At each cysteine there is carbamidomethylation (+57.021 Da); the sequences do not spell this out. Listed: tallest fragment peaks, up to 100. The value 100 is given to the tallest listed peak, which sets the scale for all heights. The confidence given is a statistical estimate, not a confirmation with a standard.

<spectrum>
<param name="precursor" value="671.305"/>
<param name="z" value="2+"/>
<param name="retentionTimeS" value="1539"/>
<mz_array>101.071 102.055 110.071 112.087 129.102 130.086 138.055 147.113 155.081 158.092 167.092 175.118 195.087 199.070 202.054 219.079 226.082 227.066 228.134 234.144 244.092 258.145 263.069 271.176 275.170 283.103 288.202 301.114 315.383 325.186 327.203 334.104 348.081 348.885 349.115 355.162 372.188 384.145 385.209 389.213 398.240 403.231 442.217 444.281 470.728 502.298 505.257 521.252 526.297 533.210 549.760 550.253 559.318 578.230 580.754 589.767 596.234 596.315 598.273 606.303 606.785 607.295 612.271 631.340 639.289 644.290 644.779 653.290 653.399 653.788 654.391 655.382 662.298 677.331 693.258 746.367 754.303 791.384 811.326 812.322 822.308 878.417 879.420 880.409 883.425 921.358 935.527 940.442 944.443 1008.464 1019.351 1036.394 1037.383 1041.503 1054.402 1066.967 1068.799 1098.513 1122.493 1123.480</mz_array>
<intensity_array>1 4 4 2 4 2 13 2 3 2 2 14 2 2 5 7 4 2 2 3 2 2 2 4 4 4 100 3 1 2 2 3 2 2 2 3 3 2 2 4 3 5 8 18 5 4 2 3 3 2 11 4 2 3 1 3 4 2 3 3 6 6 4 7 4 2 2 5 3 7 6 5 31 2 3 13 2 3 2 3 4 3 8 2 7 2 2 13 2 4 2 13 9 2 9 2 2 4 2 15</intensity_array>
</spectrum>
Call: ENGTGHDEVDLR
How sure: 99%
PTMs: none
Calculated monoisotopic mass: 1340.5957 Da
Share of listed intensity explained: 59%
Backbone bonds with an ion: 11 of 11
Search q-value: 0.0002
Precursor neutral mass: 1340.595 Da
Peak annotations: 288.202 y2; 662.298 parent-H2O²⁺; 175.118 y1; 746.367 y6; 1036.394 b10-H2O; 940.442 y8; 549.760 y10²⁺; 1037.383 b10-NH3; 1054.402 b10; 442.217 y7²⁺; 883.425 y7; 631.340 y5; 606.785 y11²⁺; 470.728 y8²⁺; 403.231 y3; 502.298 y4; 110.071 imm(H); 226.082 b2-H2O; 1098.513 y10; 596.234 b6; 283.103 b3-H2O; 102.055 a1; 822.308 b8-H2O; 271.176 y2-NH3; 693.258 b7-H2O; 578.230 b6-H2O; 521.252 y9²⁺; 301.114 b3; 598.273 y11-NH3²⁺; 244.092 b2; 227.066 b2-NH3; 167.092 internal GH-CO; 195.087 internal GH; 1041.503 y9; 112.087 imm(R-NH3); 921.358 b9-H2O; 384.145 b4-H2O; 158.092 y1-NH3

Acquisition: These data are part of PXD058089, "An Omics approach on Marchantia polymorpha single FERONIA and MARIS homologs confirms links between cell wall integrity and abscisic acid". Organism of origin: Marchantia polymorpha. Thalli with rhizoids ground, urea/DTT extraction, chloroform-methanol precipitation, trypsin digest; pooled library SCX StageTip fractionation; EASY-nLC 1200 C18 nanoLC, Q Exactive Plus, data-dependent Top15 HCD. The sample: run type: fraction series; material: thallus with rhizoids; pooled conditions: Tak-1, Tak-2, Mpfer-1, Mpmri-1; extract: strong cation exchange fractionation; fraction: SCX fraction 5. Digested with trypsin. Instrument = Q Exactive Plus; fragmentation = HCD.